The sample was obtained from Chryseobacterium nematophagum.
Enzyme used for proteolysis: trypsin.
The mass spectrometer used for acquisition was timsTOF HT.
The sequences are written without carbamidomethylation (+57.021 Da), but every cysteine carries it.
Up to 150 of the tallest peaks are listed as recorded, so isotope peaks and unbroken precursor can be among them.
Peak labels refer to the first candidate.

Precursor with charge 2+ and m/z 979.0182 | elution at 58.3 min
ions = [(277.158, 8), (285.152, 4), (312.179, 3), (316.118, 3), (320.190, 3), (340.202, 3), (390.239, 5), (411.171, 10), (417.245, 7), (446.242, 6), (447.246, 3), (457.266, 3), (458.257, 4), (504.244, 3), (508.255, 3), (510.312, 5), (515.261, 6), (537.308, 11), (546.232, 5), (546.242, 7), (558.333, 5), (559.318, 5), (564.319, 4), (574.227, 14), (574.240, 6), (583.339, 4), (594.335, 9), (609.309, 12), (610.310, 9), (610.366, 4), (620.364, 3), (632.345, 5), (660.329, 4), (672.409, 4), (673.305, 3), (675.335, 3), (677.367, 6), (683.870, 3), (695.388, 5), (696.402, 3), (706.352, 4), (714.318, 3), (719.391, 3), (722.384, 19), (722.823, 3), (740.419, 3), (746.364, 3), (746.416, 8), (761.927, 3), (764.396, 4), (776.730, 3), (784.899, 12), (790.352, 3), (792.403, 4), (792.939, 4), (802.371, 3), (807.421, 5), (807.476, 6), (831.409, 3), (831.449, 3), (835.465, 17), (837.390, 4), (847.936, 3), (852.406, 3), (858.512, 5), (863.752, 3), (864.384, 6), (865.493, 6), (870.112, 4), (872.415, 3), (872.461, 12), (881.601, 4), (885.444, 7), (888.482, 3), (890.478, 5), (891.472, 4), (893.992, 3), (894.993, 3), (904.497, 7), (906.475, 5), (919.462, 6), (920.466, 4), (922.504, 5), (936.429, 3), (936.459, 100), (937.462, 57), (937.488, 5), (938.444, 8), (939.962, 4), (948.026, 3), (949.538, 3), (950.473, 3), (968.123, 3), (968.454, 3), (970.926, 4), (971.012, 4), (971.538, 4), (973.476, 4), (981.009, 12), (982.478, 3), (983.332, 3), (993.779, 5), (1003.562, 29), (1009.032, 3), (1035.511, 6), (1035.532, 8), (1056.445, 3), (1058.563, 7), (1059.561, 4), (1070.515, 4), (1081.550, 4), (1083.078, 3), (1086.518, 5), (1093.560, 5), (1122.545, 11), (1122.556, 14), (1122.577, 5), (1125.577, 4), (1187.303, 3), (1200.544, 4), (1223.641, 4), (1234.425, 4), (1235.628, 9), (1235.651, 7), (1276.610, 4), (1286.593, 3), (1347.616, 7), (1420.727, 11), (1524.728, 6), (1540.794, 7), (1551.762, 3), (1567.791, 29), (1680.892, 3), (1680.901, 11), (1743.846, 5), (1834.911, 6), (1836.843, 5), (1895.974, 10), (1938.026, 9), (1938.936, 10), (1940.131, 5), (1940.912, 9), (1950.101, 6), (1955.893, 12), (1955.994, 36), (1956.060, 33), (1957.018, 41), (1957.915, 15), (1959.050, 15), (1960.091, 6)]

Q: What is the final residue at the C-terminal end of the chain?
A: K (lysine).

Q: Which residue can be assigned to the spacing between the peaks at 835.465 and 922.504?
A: The difference is 87.039, which corresponds to serine (S), residue mass 87.032.

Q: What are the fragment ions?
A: 417.245 = y4; 564.319 = y5; 936.459 = y8; 1035.532 = y9; 1122.556 = y10; 1235.651 = y11; 1420.727 = y13; 1567.791 = y14; 1680.901 = y15; 277.158 = b2; 390.239 = b3; 537.308 = b4; 594.335 = b5; 722.384 = b6; 835.465 = b7; 922.504 = b8; 1540.794 = b13; 675.335 = y6-NH3; 872.461 = y8-CH4SO; 971.538 = y9-CH4SO; 1058.563 = y10-CH4SO; 904.497 = b8-H2O; 1003.562 = b9-H2O; 807.476 = a7; 1957.018 = p; 446.242 = int(IFGQ); 447.246 = int(IFGQ) iso1; 937.462 = y8 iso1; 1059.561 = y10-CH4SO iso1

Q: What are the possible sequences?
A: LYIFGQLSVPM[+15.9949]QFGNVK
How sure: 99%
Alternative assignments: none in contention